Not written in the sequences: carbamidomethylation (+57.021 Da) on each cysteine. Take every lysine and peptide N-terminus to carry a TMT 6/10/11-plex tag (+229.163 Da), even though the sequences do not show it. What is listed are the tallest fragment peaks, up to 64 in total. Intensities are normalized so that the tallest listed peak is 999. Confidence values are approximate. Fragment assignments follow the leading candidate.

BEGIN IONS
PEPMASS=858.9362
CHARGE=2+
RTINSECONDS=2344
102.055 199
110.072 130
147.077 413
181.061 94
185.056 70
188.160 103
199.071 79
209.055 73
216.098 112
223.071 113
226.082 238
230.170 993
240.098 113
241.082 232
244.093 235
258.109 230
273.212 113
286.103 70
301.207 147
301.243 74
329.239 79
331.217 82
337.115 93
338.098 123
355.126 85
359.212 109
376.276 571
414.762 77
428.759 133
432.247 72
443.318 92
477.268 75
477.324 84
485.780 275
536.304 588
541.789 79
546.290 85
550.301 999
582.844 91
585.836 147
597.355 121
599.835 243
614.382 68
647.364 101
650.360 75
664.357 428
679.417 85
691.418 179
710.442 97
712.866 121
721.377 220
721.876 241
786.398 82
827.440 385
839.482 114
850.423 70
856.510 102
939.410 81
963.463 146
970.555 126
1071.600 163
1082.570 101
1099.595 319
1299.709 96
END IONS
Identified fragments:
immonium E 102.06
y1+ 147.08
cleaved tag 230.17
y2-H2O+ 258.11
a1+ 301.24
b1+ 329.24
b6-NH3++ 477.27
b6++ 485.78
b7-NH3++ 541.79
b7++ 550.30
b3-NH3+ 597.36
b8++ 599.84
b3+ 614.38
b9++ 664.36
b4-NH3+ 710.44
b10-NH3++ 712.87
b10++ 721.38
b10++ M+1 721.88
b5-NH3+ 839.48
p-NH3++ 850.42
b5+ 856.51
b6+ 970.56
a7+ 1071.60
b7-NH3+ 1082.57
b7+ 1099.60
Proposed peptide: VRELENEVENEQ
Est. probability: 99%
Alternative assignments: none in contention
Mods: only the fixed ones; Chemical formula: C68[13C]4H118N19[15N]O28; Calculated monoisotopic mass: 1715.8529 Da; Mass error: +2.9 ppm; Bond coverage: 9 of 11; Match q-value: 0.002; Taxon: Mus musculus; Residues the ladder does not order: R2-E3, L4-E5

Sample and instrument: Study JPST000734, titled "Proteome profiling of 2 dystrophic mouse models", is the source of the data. Species of origin: Mus musculus. The sample: strain: C57BL/6 background; material: tibialis anterior muscle; health: mixed: healthy and Duchenne muscular dystrophy models; time: 80 weeks of age; multiplexed genotypes: wild type, mdx, mdx52 (3 mice each); fraction: IEF fraction 20. Enzyme used for proteolysis: trypsin. Spectra from Q Exactive, fragmentation method HCD.